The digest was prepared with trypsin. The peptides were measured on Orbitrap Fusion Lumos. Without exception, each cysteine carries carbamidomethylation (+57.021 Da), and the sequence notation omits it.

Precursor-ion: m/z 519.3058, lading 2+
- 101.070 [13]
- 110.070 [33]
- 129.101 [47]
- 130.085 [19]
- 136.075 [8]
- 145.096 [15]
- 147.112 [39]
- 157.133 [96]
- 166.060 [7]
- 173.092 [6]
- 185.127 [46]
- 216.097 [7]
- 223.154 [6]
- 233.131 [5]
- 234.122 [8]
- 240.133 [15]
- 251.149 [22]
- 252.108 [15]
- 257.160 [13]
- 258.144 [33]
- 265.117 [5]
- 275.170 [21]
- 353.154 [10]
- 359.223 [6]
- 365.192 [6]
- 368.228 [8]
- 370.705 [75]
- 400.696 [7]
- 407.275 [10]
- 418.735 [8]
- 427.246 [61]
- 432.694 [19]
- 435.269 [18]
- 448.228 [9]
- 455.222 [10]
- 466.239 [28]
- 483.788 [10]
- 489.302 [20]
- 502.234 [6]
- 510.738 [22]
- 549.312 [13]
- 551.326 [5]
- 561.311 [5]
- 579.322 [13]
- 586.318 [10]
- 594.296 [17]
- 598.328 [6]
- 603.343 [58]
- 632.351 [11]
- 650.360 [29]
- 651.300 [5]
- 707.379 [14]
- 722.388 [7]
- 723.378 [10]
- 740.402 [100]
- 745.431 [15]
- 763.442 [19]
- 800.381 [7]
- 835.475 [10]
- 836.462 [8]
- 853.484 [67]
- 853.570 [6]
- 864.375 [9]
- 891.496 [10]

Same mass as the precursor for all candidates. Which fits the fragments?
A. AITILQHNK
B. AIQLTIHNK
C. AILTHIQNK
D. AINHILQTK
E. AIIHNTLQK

E fits best. Compare the matched b and y ions: 6 for A, 6 for B, 8 for C, 8 for D and 15 for E.

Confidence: 99%
Peaks accounted for:
  101.07 immonium Q
  110.07 immonium H
  129.10 y1-H2O
  130.09 y1-NH3
  147.11 y1
  157.13 a2
  185.13 b2
  216.10 NT internal
  223.15 IH-CO internal
  251.15 IH internal
  252.11 HN internal
  257.16 y2-H2O
  258.14 y2-NH3
  275.17 y2
  353.15 HNT internal
  365.19 IHN internal
  370.71 y6 2+
  407.28 a4
  418.74 y7-NH3 2+
  427.25 y7 2+
  435.27 b4
  466.24 IHNT internal
  483.79 y8 2+
  489.30 y4
  549.31 b5
  586.32 y5-NH3
  603.34 y5
  632.35 b6-H2O
  650.36 b6
  722.39 y6-H2O
  723.38 y6-NH3
  740.40 y6
  745.43 b7-H2O
  763.44 b7
  835.48 y7-H2O
  836.46 y7-NH3
  853.48 y7
  891.50 b8